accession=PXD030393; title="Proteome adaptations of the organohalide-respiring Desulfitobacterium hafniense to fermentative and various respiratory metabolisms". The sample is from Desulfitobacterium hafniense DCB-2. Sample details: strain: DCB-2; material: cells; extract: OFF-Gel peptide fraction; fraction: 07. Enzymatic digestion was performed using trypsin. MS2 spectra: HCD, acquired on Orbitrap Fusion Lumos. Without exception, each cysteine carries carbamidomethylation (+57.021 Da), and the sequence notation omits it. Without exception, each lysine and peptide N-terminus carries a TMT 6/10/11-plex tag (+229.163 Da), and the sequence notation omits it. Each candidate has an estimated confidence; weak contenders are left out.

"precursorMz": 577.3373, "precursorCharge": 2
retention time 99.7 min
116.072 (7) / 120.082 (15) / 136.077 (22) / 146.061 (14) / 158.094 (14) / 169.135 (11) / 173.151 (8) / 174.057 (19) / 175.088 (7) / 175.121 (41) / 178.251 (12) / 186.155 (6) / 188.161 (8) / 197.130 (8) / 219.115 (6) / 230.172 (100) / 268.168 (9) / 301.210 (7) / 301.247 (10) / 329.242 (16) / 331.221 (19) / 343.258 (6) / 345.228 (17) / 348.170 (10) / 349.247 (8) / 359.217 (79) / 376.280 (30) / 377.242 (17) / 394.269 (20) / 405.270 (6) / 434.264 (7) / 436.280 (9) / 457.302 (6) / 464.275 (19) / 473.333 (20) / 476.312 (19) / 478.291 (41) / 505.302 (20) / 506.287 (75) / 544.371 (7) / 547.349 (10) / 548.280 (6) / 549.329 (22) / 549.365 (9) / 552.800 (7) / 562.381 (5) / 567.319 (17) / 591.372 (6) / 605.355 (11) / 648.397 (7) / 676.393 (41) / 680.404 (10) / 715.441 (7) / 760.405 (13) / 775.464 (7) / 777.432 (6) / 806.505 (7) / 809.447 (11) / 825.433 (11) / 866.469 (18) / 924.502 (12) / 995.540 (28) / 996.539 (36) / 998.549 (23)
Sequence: FW(kyn)IEGLR
Chance of being right: 90%
Modifications: oxidation to kynurenine on W2; Molecular formula: C52[13C]4H85N12[15N]O13; Error: +9.2 ppm; Bond coverage: 6 of 6; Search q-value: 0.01; Order not shown by the fragments: none
Peaks accounted for: 175.121: y1 +R; 345.228: y3 +GL; 777.432: y6 +W(kyn)IE; 377.242: b1 +F; 567.319: b2 +W(kyn); 680.404: b3 +I; 809.447: b4 +E; 866.469: b5 +G; 158.094: y1-NH3; 760.405: y6-NH3; 349.247: a1; 120.082: imm(F); 230.172: tag ion